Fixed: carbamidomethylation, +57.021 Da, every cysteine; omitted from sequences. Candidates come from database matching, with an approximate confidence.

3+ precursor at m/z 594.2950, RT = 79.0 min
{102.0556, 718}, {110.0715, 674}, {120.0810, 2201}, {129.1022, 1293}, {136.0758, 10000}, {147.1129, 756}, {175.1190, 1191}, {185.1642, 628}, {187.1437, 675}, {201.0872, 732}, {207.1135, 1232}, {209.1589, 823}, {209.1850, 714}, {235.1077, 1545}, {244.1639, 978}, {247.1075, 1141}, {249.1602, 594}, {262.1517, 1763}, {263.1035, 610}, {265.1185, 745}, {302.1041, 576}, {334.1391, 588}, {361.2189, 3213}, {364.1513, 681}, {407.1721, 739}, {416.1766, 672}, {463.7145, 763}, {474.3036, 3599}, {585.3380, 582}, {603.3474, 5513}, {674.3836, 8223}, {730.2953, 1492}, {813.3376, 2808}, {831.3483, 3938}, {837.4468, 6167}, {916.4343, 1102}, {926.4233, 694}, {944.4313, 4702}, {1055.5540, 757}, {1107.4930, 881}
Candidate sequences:
- EREEGETLYAELVSR, 0.99
Modified residues: none | Formula: C75H121N21O29 | Precursor mass error: -0.4 ppm | Matched intensity: 82% | Bonds covered: 9 of 14 | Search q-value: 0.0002 | Observed mass: 1779.863 Da
Peaks accounted for: 175.1190 y1 | 262.1517 y2 | 361.2189 y3 | 474.3036 y4 | 603.3474 y5 | 674.3836 y6 | 837.4468 y7 | 730.2953 b6 | 831.3483 b7 | 416.1766 b7^2 | 944.4313 b8 | 1107.4930 b9 | 585.3380 y5-H2O | 813.3376 b7-H2O | 407.1721 b7-H2O^2 | 926.4233 b8-H2O | 463.7145 b8-H2O^2 | 102.0556 a1 | 916.4343 a8 | 201.0872 int AE | 207.1135 int YA-CO | 235.1077 int YA | 364.1513 int YAE | 136.0758 immonium Y

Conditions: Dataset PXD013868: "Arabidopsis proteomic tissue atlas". Sample origin: Arabidopsis thaliana. The sample: strain: Columbia-0; genotype: wild type. Proteolysis: trypsin. Data were collected with HCD fragmentation on Q Exactive HF.